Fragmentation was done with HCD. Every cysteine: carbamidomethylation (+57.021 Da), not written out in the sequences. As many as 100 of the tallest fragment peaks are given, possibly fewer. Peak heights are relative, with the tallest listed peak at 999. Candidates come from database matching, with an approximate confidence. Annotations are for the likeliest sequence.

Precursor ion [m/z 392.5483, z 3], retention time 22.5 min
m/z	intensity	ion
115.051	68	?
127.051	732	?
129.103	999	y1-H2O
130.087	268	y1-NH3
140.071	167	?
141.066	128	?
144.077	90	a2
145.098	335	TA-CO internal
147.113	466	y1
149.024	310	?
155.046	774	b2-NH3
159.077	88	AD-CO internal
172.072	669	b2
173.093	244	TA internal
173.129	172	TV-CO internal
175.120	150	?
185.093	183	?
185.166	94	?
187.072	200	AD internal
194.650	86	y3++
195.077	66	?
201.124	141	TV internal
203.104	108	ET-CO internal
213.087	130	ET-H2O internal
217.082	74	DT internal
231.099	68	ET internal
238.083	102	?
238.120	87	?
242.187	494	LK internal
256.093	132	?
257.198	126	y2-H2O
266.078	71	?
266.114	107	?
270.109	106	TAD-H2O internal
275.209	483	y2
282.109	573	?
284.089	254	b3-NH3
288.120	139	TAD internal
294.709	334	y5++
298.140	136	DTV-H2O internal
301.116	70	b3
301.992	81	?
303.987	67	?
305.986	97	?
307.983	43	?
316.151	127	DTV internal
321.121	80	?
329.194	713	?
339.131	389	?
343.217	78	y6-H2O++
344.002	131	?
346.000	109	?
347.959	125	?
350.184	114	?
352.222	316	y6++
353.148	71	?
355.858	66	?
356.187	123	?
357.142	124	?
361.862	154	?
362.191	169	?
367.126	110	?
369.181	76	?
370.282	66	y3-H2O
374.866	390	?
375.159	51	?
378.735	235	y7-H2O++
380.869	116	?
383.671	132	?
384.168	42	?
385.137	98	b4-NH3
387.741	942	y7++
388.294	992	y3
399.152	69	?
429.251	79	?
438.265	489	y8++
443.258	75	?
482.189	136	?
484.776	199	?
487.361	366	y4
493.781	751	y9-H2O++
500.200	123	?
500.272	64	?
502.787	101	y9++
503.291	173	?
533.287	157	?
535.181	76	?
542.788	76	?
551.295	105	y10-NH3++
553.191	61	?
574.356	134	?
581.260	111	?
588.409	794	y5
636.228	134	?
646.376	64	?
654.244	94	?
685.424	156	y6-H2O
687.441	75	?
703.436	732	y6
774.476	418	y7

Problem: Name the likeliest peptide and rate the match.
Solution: GNETADTVLKK, 0.99

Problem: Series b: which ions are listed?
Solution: b2 and b3.